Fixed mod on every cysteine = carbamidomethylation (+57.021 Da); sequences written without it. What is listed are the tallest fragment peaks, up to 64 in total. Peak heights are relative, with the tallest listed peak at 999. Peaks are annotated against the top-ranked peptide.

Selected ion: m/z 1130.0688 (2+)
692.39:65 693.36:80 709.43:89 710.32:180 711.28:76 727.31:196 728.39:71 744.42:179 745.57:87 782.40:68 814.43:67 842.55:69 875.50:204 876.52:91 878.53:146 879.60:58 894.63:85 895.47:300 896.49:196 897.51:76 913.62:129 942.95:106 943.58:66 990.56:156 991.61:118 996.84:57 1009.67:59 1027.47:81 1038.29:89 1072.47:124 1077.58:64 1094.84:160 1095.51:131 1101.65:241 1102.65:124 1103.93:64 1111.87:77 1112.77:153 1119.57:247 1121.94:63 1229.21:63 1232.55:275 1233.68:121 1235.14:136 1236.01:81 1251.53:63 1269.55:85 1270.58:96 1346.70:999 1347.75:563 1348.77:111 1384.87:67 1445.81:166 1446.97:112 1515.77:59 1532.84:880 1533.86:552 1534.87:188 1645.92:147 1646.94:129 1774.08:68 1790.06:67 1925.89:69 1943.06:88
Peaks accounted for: 744.42 is y8, 875.50 is y9 +M, 990.56 is y10 +D, 1119.57 is y11 +E, 1232.55 is y12 +I, 1346.70 is y13 +N, 1445.81 is y14 +V, 1532.84 is y15 +S, 1645.92 is y16 +I, 1774.08 is y17 +Q, 1094.84 is y21(2+), 727.31 is b7, 814.43 is b8 +S, 913.62 is b9 +V, 1027.47 is b10 +N, 1269.55 is b12 +IE, 1384.87 is b13 +D, 1943.06 is b19, 1101.65 is y11-H2O, 878.53 is y17-H2O(2+), 709.43 is b7-H2O, 710.32 is b7-NH3, 895.47 is b9-H2O, 1009.67 is b10-H2O, 1251.53 is b12-H2O, 1925.89 is b19-NH3, 711.28 is b7-NH3 iso1, 728.39 is b7 iso1, 745.57 is y8 iso1, 876.52 is y9 iso1, 991.61 is y10 iso1, 1102.65 is y11-H2O iso1, 1233.68 is y12 iso1, 1347.75 is y13 iso1, 1446.97 is y14 iso1, 1533.86 is y15 iso1, 1646.94 is y16 iso1
Sequence: ANATQQISVNIEDMGADALGIK (prob. 0.99)
Modifications: none
Chemical formula: C94H159N27O35S
Calculated monoisotopic mass: 2258.1213 Da
Cleavages seen: 12 of 21
Source protein: Flagellin (hag, P02968)
Species: Bacillus subtilis
Specificity: one end was not made by the enzyme

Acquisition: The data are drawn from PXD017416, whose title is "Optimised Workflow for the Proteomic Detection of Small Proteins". The material is from Bacillus subtilis subsp. subtilis str. 168. Protease: trypsin. Fragmentation used: CID. Low-resolution MS/MS; allow 0.5 m/z on fragment masses.